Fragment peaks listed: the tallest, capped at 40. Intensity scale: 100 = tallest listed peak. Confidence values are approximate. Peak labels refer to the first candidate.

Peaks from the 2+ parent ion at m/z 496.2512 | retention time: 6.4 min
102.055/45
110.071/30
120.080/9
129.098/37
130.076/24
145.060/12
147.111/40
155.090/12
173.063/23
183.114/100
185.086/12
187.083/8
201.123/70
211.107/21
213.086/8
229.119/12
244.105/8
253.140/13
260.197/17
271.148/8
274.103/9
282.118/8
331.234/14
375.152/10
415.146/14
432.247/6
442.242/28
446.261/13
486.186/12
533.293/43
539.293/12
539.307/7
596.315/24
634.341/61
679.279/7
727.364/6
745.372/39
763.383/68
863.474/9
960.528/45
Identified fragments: {"a2": 201.123, "y7": 763.383, "y6": 634.341, "a1": 102.055, "y5": 533.293, "y1": 147.111, "y7-H2O": 745.372, "b2-H2O": 211.107, "y2": 260.197, "y3": 331.234, "y4": 446.261, "b2": 229.119, "int TSDA": 375.152, "int SDA": 274.103}
Best candidate: EVETSDALK
Certainty: 0.99
Modifications: none | Chemical formula: C41H70N10O18 | Precursor mass error: +0.9 ppm | Matched intensity: 49% | Bonds covered: 7 of 8 | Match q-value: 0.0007

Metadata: Digestion of the proteins employed trypsin.